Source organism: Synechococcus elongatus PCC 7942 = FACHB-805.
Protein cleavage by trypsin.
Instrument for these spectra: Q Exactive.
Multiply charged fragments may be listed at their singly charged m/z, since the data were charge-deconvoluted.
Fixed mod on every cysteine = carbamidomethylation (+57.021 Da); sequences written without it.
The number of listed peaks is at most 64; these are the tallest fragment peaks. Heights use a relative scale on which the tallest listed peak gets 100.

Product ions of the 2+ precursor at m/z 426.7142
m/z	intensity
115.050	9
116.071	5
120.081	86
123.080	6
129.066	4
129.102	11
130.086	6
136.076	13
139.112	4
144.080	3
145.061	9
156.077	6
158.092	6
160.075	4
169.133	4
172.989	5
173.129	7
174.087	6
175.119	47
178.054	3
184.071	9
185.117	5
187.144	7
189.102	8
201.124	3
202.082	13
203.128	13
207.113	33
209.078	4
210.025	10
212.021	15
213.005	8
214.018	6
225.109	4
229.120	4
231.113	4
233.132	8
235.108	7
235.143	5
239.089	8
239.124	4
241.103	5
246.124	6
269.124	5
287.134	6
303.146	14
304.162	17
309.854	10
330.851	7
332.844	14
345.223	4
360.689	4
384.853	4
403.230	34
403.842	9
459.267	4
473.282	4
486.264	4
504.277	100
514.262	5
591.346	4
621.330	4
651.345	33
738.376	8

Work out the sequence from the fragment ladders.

Precursor at m/z 426.7142 and 2+, hence neutral mass 851.414 Da.

Beginning at water plus a proton (19.018), read the y ions from the C-terminus:
y1 175.119: +156.101 = R
y2 304.162: +129.043 = E
y3 403.230: +99.068 = V
y4 504.277: +101.047 = T
y5 651.345: +147.068 = F
y6 738.376: +87.031 = S
Final y -> MH+: 114.05 = perhaps N, or G + G

b series, reading in from the N-terminus, initial value a proton (1.007):
b ion 115.050: +114.043 = perhaps N, or G + G
b ion 202.082: +87.032 = S

Together the steps give {114.043}SFTVER, with each open stretch written as its mass.

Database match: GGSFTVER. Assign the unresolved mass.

- GG: calculated 114.043, observed 114.043
Total: 851.414 Da calculated, 851.414 Da from the precursor.

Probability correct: 0.99
Peak labels: 115.050 (b2); 120.081 (immonium F); 145.061 (int. GS); 158.092 (y1-NH3); 173.129 (int. TV-CO); 174.087 (a3); 175.119 (y1); 184.071 (b3-H2O); 201.124 (int. TV); 202.082 (b3); 207.113 (int. SF-CO); 229.120 (int. VE); 235.108 (int. SF); 287.134 (y2-NH3); 304.162 (y2); 360.689 (y6-H2O^2); 403.230 (y3); 486.264 (y4-H2O); 504.277 (y4); 651.345 (y5); 738.376 (y6)